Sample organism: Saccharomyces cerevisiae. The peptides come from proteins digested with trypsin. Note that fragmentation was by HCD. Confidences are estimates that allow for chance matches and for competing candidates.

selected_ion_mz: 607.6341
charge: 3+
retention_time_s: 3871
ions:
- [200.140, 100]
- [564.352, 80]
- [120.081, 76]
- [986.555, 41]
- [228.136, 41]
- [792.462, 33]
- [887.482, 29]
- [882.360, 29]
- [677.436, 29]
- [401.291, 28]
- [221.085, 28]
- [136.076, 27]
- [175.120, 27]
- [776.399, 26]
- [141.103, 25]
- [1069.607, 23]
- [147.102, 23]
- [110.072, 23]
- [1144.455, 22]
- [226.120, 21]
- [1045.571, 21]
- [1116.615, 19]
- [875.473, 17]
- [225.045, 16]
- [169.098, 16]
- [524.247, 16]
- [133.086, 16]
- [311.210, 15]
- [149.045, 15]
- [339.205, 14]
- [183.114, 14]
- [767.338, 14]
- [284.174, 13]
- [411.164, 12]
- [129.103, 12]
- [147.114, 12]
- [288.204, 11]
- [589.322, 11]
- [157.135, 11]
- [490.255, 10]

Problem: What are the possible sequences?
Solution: GDTHLGGEDFDIYLLR
Chance of being right: 99%
Alternative assignments: none in contention

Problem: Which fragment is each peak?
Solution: 564.352 (y4); 120.081 (immonium F); 228.136 (int LGG); 792.462 (y6); 882.360 (b9); 677.436 (y5); 401.291 (y3); 136.076 (immonium Y); 175.120 (y1); 110.072 (immonium H); 1144.455 (b11); 524.247 (b5); 767.338 (b8); 411.164 (b4); 288.204 (y2)

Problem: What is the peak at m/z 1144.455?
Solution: m/z 1144.455 is due to b11, that is, the first 11 residues (GDTHLGGEDFD), charge 1+.

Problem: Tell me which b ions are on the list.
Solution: b4, b5, b8, b9 and b11.

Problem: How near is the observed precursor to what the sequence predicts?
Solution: The error is +3.5 ppm relative to the theoretical m/z of 607.6320.